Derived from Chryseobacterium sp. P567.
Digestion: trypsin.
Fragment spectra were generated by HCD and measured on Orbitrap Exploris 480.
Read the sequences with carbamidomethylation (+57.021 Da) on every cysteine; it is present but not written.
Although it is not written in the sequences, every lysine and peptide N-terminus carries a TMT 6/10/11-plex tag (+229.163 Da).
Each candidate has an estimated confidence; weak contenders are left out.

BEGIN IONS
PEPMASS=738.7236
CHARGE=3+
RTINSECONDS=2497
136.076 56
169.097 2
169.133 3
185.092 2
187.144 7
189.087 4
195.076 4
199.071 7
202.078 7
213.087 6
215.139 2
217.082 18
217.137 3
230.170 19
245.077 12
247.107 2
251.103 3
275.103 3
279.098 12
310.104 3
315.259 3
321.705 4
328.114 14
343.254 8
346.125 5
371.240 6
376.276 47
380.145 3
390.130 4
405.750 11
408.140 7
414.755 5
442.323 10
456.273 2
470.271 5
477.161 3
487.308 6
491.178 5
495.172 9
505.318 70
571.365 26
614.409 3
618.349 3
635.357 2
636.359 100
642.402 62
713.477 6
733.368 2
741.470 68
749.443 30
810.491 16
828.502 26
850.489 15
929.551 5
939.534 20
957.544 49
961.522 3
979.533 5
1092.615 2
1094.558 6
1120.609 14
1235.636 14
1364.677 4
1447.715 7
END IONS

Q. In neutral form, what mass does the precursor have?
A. Neutral mass = 3 × (m/z − 1.00728) = 2213.149 Da.

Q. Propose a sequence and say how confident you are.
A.
1. LVEAVSEYDETLMEK [almost certain]

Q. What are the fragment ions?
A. 636.359 y(3)+, 505.318 y(2)+, 741.470 b(5)+, 642.402 b(4)+, 136.076 immonium Y, 957.544 b(7)+, 376.276 y(1)+, 749.443 y(4)+, 571.365 b(3)+, 828.502 b(6)+, 939.534 b(7)-H2O+, 230.170 cleaved tag, 217.082 int(SE), 810.491 b(6)-H2O+, 850.489 y(5)+, 328.114 int(DET-H2O), 1235.636 b(9)+, 1120.609 b(8)+, 279.098 int(YD), 245.077 int(DE), 442.323 b(2)+, 495.172 int(SEYD), 343.254 b(1)+, 1447.715 b(11)-H2O+, 408.140 int(EYD), 199.071 int(SE-H2O), 187.144 int(TL-CO), 1094.558 y(7)+, 487.308 y(2)-H2O+, 713.477 a(5)+, 929.551 a(7)+, 979.533 y(6)+, 346.125 int(DET), 189.087 int(SE-CO), 390.130 int(EYD-H2O), 1364.677 b(10)+, 251.103 int(YD-CO), 961.522 y(6)-H2O+, 614.409 a(4)+, 380.145 int(SEY), 618.349 y(3)-H2O+, 315.259 a(1)+, 215.139 int(TL), 1092.615 a(8)+